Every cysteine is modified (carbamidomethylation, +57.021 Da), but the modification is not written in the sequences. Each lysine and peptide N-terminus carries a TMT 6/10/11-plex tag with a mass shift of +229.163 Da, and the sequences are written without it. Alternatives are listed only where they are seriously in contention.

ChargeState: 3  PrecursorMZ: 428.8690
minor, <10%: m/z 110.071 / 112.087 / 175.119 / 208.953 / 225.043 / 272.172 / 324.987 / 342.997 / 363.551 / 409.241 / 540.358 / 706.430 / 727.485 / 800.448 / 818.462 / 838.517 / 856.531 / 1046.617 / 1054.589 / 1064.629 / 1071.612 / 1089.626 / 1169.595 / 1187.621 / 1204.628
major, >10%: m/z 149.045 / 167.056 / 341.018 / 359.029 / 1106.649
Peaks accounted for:
ion	m/z
imm. H	110.071
imm. R-17	112.087
y1	175.119
y2	272.172
Matches:
  RHS[+79.9663]RS[+79.9663]PR 0.90
Modified residues: phosphorylation on S3 and phosphorylation on S5
Formula: C43[13C]4H84N19[15N]O18P2
Monoisotopic mass: 1283.5852 Da
Precursor mass error: -0.0 ppm
Cleavages seen: 2 of 6
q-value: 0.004
From protein: Bcl-2-associated transcription factor 1 (BCLAF1, Q9NYF8)
Organism: Homo sapiens
Observed mass: 1283.585 Da

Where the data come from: The sample was obtained from Homo sapiens. Sample details: strain: SPC2 induced pluripotent stem cell line; material: iPSC-derived alveolar epithelial type 2 cells; time: day 113 of differentiation; medium: CK+DCI medium, 3D Matrigel alveolospheres. Cleavage enzyme: trypsin. Spectra were acquired on Q Exactive HF-X. Fragment peaks have been charge-reduced to 1+ wherever their charge could be determined.